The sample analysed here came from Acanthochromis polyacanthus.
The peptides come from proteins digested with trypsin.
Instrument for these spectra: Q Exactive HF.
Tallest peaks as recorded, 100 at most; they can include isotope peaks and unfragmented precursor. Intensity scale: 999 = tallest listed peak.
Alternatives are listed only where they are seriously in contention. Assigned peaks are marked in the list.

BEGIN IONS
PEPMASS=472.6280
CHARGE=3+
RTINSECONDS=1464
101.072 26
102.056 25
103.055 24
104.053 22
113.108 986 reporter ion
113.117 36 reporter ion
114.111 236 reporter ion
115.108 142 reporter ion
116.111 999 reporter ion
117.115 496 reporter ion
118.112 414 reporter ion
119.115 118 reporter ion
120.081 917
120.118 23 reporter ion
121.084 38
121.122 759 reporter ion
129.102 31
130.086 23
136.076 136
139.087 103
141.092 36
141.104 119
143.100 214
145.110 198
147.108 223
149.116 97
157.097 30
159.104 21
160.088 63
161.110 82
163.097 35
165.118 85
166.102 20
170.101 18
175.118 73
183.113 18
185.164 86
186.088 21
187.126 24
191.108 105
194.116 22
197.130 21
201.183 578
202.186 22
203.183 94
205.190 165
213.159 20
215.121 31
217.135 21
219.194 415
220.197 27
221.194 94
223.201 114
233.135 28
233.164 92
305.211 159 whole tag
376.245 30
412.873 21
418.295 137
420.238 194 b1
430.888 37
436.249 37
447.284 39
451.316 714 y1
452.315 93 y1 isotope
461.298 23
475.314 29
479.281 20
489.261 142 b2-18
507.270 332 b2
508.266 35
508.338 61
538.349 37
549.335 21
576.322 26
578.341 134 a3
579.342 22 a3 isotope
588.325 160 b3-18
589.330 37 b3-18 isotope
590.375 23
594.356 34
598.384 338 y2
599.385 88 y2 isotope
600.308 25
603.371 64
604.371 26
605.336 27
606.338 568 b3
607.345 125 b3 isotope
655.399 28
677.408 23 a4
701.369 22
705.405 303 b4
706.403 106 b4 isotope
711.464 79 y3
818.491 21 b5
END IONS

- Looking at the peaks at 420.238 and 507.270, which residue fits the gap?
  The gap is 87.032, which matches serine (S), residue mass 87.032.

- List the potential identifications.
  * [iTRAQ8plex]-DSVVLFK[iTRAQ8plex] (high)

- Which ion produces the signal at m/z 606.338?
  The peak at m/z 606.338 is the ion b3, which here means the first 3 residues (DSV), charge 1+.

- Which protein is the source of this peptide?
  Protein disulfide-isomerase (A0A3Q1E912), residues 200 to 206; the same sequence is also encoded elsewhere (other genes: 2).

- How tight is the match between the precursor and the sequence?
  The m/z should be 472.6288 in theory, so the error is -1.7 ppm.